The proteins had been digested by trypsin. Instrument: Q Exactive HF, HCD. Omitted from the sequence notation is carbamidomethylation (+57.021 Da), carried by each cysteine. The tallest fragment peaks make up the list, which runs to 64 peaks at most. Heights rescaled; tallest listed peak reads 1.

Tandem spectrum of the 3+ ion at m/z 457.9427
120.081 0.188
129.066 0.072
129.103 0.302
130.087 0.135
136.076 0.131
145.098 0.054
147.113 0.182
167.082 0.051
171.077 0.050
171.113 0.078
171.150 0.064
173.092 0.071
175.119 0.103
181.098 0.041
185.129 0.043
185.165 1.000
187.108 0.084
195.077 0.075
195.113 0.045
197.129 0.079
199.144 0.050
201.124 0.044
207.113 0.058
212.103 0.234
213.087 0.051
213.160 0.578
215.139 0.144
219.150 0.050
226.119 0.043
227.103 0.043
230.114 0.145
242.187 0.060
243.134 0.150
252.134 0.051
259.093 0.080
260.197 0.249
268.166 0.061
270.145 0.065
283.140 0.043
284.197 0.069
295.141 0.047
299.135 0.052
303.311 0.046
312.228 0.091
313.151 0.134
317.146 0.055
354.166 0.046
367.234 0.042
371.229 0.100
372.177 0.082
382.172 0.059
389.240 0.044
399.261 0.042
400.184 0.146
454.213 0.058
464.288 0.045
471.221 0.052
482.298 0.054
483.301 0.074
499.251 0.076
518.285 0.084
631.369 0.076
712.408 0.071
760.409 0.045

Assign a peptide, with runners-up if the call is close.
KKLELELEELK
P(correct): 99%
Other possibilities: none

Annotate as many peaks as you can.
129.103 b2++; 130.087 y1-NH3; 147.113 y1; 242.187 y2-H2O; 260.197 y2; 371.229 b6++; 389.240 y3; 482.298 b4-NH3; 518.285 y4; 631.369 y5; 760.409 y6

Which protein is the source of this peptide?
Myosin-14 (Myh14, Q6URW6), residues 1641 to 1651.